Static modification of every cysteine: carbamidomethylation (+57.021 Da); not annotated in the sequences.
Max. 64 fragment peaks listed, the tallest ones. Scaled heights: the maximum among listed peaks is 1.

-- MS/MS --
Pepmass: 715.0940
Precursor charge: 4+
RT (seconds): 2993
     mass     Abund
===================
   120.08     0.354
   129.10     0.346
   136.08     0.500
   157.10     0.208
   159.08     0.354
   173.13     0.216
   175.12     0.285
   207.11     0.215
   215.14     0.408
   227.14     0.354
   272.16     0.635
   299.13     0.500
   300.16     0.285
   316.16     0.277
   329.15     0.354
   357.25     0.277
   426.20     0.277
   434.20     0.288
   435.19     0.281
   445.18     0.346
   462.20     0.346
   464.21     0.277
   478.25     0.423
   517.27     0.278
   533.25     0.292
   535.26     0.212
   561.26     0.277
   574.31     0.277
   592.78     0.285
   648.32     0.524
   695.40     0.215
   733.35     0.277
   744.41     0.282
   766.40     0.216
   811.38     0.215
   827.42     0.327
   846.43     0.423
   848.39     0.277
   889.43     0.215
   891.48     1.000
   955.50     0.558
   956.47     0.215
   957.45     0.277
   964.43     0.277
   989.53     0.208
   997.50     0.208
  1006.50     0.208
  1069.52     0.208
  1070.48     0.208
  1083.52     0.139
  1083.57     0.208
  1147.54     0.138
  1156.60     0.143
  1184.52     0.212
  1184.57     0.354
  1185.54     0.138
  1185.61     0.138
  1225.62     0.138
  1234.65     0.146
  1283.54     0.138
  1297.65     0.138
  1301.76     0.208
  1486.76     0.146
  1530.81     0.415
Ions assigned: 175.12 = y1 +R, 478.25 = y8++, 1069.52 = y9 +N, 535.26 = y9++, 592.78 = y10++ +D, 1297.65 = y11 +I, 159.08 = b2 +TG, 272.16 = b3 +L, 846.43 = b8, 848.39 = y15-NH3++, 300.16 = VAE internal, 329.15 = AEQ internal, 462.20 = PSNY internal, 136.08 = immonium Y
Match: TGLIPSNYVAEQAESIDNPM(+15.99)HEAAKR (fairly confident, 90%)
Modifications: oxidation on M20; Precursor mass error: -8.5 ppm; Residues the ladder does not order: T1-G2, I4-Y8, V9-S15, P19-K25

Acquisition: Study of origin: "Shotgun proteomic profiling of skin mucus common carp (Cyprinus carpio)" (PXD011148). The sample under study is from Cyprinus carpio. The study examines how common carp skin mucus proteins change after exposure to the ciliate parasite Ichthyophthirius multifiliis. Fish were exposed by cohabitation with naturally infected gourami, and their skin mucus was sampled at 1 and 9 days post-exposure, alongside non-exposed controls (3 fish per group). Digestion was done with trypsin. The measurements were made on TripleTOF 5600.